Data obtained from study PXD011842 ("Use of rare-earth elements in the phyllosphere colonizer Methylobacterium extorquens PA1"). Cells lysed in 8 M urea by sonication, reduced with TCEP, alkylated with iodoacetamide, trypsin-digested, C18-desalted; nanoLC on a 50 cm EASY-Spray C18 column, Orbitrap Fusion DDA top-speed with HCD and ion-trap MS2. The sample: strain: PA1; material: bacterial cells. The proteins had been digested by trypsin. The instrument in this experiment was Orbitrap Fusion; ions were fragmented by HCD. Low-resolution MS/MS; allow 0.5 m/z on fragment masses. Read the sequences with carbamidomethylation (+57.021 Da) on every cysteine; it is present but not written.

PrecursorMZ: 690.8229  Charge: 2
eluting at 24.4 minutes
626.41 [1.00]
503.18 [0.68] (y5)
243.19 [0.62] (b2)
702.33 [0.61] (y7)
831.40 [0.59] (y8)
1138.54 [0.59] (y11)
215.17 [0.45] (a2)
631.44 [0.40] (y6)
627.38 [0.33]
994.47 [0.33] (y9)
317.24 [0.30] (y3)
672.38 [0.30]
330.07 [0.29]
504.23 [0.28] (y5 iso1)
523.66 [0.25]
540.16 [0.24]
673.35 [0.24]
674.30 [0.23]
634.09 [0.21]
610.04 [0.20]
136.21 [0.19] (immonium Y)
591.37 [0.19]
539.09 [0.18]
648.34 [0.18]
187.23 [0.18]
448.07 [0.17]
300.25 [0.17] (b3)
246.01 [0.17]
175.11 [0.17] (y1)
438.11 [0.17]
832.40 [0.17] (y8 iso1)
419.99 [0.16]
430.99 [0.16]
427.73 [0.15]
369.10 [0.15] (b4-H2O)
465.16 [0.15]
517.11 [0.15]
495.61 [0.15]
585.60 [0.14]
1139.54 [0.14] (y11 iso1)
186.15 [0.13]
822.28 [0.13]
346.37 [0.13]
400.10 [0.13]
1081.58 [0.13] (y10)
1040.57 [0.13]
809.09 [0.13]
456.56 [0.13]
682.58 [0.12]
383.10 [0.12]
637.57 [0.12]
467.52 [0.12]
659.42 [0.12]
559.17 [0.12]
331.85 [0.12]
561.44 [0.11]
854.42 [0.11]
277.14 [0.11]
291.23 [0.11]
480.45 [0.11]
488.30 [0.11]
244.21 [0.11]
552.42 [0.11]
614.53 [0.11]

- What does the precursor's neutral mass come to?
  1379.631 Da [(m/z − 1.00728) × 2].

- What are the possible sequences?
  LEGSYEAQGEAAR - 99%

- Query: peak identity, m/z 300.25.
  It is b3 at m/z 300.25: the first 3 residues (LEG), charge 1+.

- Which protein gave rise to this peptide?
  Efflux RND transporter permease subunit (KEC54_15850, A0AAX3WBP3), residues 861 to 873; it is shared, with other genes numbering 1.

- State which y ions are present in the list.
  y1, y3, y5, y6, y7, y8, y9, y10 and y11.